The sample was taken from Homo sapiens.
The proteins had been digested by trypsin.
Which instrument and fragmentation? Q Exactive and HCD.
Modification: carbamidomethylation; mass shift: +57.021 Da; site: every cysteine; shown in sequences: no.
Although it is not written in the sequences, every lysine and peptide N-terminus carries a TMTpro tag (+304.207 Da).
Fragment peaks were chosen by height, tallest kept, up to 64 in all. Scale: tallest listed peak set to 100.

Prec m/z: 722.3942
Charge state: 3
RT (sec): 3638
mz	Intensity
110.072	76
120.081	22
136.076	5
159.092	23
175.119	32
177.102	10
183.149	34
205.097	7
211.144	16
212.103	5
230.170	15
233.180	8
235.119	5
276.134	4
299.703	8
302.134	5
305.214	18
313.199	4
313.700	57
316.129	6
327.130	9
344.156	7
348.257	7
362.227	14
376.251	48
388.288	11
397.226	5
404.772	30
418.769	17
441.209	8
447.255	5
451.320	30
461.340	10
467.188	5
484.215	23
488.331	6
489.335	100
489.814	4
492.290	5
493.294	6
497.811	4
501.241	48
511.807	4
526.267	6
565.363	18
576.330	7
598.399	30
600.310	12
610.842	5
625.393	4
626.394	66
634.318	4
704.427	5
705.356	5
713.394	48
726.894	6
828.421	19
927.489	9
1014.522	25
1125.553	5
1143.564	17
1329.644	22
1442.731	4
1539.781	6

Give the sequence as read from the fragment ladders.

Since the precursor at m/z 722.3942 has charge 3+, its neutral mass is 2164.161 Da.

We read the y series from the C-terminus, starting from water plus a proton (19.018):
y1 175.119: +156.101 = R
y? 501.241: +326.122 = a mass that would fit Y + Y
y? 600.310: +99.069 = V
y? 713.394: +113.084 = L/I
y? 828.421: +115.027 = D
y? 927.489: +99.068 = V
y? 1014.522: +87.033 = S
y? 1143.564: +129.042 = E
y? 1329.644: +186.080 = W
y? 1442.731: +113.087 = L/I
y? 1539.781: +97.050 = P
Interval from the last y ion to the full peptide (MH+): 625.39 = an unresolved gap

b series, read from the N-terminus, starting from a proton (1.007):
b1 376.251: +375.244 = A with the terminal +304.21
b2 489.335: +113.084 = L/I
b3 626.394: +137.059 = H

Reading, N- to C-terminus: ALHPLWESVDLV{326.122}R (unresolved stretches are given as masses). L is written for L/I.

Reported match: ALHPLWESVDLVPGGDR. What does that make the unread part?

PGGD weighs 326.123, for the gap of 326.122.
Whole peptide: calculated 2164.160 Da, measured 2164.161.

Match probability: 99%
Fragment ions: 110.07 = Imm-H, 159.09 = Imm-W, 175.12 = y(1), 183.15 = int PL-CO, 211.14 = int PL, 212.10 = int PGG, 235.12 = int HP, 302.13 = int SVD, 305.21 = intact tag, 313.70 = b(3)²⁺, 316.13 = int WE, 327.13 = int PGGD, 348.26 = a(1), 362.23 = b(4)²⁺, 376.25 = b(1), 397.23 = int PLW, 418.77 = b(5)²⁺, 461.34 = a(2), 484.22 = y(5)-NH3, 489.34 = b(2), 501.24 = y(5), 511.81 = b(6)²⁺, 526.27 = int PLWE, 576.33 = b(7)²⁺, 598.40 = a(3), 600.31 = y(6), 610.84 = b(8)-H2O²⁺, 626.39 = b(3), 713.39 = y(7), 726.89 = b(10)²⁺, 828.42 = y(8), 927.49 = y(9), 1014.52 = y(10), 1125.55 = y(11)-H2O, 1143.56 = y(11), 1329.64 = y(12), 1442.73 = y(13), 1539.78 = y(14)